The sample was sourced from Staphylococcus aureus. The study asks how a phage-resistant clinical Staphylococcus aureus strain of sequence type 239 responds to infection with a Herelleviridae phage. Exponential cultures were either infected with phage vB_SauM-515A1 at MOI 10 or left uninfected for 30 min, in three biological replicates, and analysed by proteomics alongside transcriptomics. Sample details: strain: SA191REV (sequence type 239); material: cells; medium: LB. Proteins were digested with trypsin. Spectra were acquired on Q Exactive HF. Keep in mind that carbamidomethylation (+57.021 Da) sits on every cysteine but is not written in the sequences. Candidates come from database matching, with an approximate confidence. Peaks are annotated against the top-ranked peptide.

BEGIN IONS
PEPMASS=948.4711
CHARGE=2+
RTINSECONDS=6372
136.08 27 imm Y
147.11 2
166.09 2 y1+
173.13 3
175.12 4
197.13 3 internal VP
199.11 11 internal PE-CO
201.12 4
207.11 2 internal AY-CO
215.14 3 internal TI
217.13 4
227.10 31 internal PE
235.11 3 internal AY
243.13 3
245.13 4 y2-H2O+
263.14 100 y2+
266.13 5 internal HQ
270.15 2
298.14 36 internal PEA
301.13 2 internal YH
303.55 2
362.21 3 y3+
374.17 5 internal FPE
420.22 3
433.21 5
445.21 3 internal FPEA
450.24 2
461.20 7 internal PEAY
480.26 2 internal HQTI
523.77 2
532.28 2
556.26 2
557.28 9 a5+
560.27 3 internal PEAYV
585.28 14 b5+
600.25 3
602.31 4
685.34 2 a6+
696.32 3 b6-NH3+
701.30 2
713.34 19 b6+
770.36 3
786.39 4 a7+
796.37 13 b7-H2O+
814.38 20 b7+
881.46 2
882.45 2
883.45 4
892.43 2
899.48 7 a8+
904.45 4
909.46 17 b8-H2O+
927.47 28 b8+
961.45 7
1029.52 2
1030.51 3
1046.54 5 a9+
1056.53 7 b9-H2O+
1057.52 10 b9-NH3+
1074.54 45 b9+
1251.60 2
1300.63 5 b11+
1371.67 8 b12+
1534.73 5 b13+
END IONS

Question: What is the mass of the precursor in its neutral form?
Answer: 1894.928 Da, calculated as (m/z − 1.00728) × 2.

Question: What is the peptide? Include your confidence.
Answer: LGNYHQTIFPEAYVPF (high)